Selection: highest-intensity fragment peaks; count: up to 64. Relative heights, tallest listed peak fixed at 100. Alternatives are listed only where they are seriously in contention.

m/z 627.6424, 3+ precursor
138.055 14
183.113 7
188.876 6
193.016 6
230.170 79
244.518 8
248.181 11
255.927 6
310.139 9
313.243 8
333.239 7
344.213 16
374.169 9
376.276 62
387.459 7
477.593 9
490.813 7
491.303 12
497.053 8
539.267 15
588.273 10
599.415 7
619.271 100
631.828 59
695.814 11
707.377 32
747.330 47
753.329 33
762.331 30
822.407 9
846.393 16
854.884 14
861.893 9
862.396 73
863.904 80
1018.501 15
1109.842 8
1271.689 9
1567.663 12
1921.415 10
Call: (+229.16)-NC(+57.02)DQVGRDSEDK(+229.16)
Certainty: very high
Modified residues: a TMT 6/10/11-plex tag on the N-terminus, carbamidomethylation on C2 and a TMT 6/10/11-plex tag on K12; Elemental formula: C69[13C]8H127N21[15N]2O29S; Theoretical neutral mass: 1879.9100 Da; Precursor error: -2.5 ppm; Explained intensity: 55%; Backbone bonds with an ion: 8 of 11; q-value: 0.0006; Species: Homo sapiens; Measured neutral mass: 1879.905 Da; Residues whose order the peaks leave open: C2-D3, G6-R7, S9-E10
Peaks accounted for:
| m/z | ion |
|---|---|
| 376.276 | y1 |
| 491.303 | y2 |
| 707.377 | y4 |
| 822.407 | y5 |
| 631.828 | y9^2 |
| 344.213 | b1 |
| 619.271 | b3 |
| 747.330 | b4 |
| 846.393 | b5 |
| 695.814 | b10^2 |
| 753.329 | b11^2 |
| 1018.501 | y7-NH3 |
| 230.170 | intact tag |

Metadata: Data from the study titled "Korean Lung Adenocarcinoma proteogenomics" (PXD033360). Origin (species): Homo sapiens. Proteins were subjected to digestion with trypsin. Acquisition: HCD on Q Exactive.